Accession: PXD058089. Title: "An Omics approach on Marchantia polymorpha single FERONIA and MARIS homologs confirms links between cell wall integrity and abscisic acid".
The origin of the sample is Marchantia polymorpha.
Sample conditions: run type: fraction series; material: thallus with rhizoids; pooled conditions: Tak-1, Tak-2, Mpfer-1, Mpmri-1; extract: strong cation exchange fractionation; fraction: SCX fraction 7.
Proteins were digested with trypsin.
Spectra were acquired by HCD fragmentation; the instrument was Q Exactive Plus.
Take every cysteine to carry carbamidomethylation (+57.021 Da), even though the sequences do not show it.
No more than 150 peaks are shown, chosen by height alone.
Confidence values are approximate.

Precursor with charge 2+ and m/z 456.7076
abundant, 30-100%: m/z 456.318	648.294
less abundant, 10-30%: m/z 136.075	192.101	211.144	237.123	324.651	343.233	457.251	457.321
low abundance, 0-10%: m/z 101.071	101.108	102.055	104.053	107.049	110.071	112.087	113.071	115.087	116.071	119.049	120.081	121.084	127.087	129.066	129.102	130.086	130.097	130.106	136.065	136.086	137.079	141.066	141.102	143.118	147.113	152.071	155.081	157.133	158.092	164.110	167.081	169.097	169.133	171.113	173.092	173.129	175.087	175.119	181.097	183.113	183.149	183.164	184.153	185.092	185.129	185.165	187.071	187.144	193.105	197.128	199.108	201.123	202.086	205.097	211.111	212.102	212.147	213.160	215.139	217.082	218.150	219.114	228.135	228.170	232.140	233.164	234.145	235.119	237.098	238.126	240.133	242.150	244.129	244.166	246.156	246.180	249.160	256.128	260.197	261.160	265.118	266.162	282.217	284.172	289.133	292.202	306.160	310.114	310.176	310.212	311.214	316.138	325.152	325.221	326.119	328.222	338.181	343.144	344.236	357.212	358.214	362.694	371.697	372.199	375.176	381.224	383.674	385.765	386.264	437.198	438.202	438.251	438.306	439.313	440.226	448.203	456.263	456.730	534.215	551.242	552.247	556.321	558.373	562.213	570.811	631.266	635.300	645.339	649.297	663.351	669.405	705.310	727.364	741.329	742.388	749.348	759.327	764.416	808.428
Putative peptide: YTPNMMR
Match confidence: confident
Modifications: none; Cleavages seen: 6 of 6; Source protein: NADH-cytochrome b5 reductase (AXG93_3017s1070, A0A176WGT6); Stretches of unproven order: none
Matched peaks:
  175.119 y1
  306.160 y2
  437.198 y3
  551.242 y4
  648.294 y5
  324.651 y5++
  749.348 y6
  375.176 y6++
  265.118 b2
  158.092 y1-NH3
  289.133 y2-NH3
  534.215 y4-NH3
  631.266 y5-NH3
  316.138 y5-NH3++
  237.123 a2
  343.144 internal PNM
  104.053 Imm-M
  112.087 Imm-R-NH3
  136.075 Imm-Y
  137.079 Imm-Y M+1
  238.126 a2 M+1
  325.152 y5++ M+1
  438.202 y3 M+1
  552.247 y4 M+1
  649.297 y5 M+1